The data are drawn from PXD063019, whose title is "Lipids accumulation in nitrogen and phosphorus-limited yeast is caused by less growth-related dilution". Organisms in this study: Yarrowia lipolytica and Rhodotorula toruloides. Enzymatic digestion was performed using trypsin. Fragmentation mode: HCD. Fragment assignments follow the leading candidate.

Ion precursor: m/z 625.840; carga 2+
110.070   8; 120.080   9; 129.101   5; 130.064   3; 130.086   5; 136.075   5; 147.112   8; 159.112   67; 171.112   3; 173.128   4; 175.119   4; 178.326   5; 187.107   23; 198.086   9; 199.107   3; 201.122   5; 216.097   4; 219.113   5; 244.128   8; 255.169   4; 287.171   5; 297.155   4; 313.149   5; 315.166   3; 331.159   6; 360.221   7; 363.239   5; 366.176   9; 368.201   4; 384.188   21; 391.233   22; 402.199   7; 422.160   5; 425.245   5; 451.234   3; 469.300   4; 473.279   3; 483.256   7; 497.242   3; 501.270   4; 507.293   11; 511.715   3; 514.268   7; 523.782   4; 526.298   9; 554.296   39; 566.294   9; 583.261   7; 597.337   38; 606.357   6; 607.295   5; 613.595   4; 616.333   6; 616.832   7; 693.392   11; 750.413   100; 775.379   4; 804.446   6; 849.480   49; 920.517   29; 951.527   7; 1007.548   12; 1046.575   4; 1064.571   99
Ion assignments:
ion	m/z
y1	147.112
y4	360.221
y5	507.293
y6	606.357
y7	693.392
y8	750.413
y9	849.480
y9 2+	425.245
y10	920.517
y11	1007.548
y12	1064.571
b2	187.107
b3	244.128
b4	331.159
b5	402.199
b6	501.270
y1-H2O	129.101
y1-NH3	130.086
y12-H2O	1046.575
y12-H2O 2+	523.782
b4-H2O	313.149
b5-H2O	384.188
b6-H2O	483.256
a2	159.112
p-H2O 2+	616.832
AV internal	171.112
GSA-H2O internal	198.086
GSA internal	216.097
VGSA internal	315.166
Imm-F	120.080
Candidate peptides:
1) SVGSAVGSVFGGVK, near certain, 99%
Chemical formula: C55H91N15O18; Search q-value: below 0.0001; Organism: Rhodotorula toruloides; Measured neutral mass: 1249.665 Da; Peptide ends: one end was not made by the enzyme; Residues the ladder does not order: S1-V2, G11-V13